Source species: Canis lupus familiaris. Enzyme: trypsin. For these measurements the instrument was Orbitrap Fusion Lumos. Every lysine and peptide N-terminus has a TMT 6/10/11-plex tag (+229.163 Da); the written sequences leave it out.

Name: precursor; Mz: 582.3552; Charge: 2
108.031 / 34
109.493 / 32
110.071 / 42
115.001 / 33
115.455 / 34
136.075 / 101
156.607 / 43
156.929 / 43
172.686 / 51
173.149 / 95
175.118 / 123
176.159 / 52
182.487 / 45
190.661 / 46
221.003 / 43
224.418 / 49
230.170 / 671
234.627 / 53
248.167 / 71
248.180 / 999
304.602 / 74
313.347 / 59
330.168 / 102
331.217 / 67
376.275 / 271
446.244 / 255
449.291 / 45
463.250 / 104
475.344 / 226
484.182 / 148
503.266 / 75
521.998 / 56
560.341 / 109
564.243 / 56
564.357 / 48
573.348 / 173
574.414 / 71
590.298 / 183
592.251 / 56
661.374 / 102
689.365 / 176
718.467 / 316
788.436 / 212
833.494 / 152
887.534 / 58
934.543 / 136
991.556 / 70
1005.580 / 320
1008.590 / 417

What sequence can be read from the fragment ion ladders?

The uncharged mass of the precursor at m/z 582.3552 (2+) is 1162.696 Da.

y series, C-terminal end first, starting from the mass of water plus a proton (19.018):
y1 376.275: +357.257 = K(+229.16)
y2 475.344: +99.069 = V
y3 574.414: +99.070 = V
y5 718.467: +144.053 = possibly G + S
y6 833.494: +115.027 = D
Delta (MH+ - last y): 330.21 = T with the terminal +229.16

b ions read from the N-terminal end; the starting point is a proton (1.007):
b1 331.217: +330.210 = T with the terminal +229.16
b2 446.244: +115.027 = D
b3 503.266: +57.022 = G
b4 590.298: +87.032 = S
b5 689.365: +99.067 = V
b6 788.436: +99.071 = V
Whole peptide (MH+, less water) minus the last b ion: 357.26 = K(+229.16)

We match the spectrum to TDGSVVK, calculated mass 1162.696 Da.

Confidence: 99%
Annotation: cleaved tag (230.170); y5 (718.467); y1 (376.275); b2 (446.244); y2 (475.344); b6 (788.436); b4 (590.298); b5 (689.365); precursor-18^2+ (573.348); y6 (833.494); a5 (661.374); b3 (503.266); y3 (574.414); b1 (331.217)